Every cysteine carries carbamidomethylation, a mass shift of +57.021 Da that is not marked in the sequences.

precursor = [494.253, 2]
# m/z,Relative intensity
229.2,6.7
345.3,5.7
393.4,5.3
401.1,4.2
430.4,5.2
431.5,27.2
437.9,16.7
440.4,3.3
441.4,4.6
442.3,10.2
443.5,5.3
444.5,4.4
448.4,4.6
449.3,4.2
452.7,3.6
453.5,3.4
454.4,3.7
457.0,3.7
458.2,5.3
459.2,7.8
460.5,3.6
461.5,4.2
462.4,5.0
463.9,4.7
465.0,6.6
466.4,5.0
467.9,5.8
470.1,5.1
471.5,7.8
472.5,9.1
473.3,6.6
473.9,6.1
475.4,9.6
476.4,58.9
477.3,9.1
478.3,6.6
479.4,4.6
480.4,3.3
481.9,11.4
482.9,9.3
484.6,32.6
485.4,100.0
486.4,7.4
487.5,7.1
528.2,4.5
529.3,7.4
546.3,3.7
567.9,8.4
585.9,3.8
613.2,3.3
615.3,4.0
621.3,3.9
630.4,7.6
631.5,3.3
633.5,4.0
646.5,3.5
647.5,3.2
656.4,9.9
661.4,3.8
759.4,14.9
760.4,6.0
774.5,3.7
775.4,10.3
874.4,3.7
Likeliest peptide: IDETSPPTK (prob. 99%)
Formula: C42H70N10O17 | Explained intensity: 34% | Observed mass: 986.491 Da | Order not shown by the fragments: P7-K9
Assigned peaks:
  229.2 b2
  345.3 y3
  437.9 y8²⁺
  442.3 y4
  459.2 b4
  485.4 prec-H2O²⁺
  528.2 b5-H2O
  529.3 y5
  546.3 b5
  630.4 y6
  631.5 y6 iso1
  759.4 y7
  760.4 y7 iso1
  874.4 y8

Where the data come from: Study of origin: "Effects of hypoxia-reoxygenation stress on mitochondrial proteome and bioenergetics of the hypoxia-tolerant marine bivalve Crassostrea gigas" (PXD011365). The specimen is from Magallana gigas. Conditions of this sample: material: gill mitochondria; extract: phosphoprotein-enriched mitochondrial proteins. Enzymatic digestion was performed using trypsin. Fragments were measured at unit resolution, so match them within 0.5 m/z.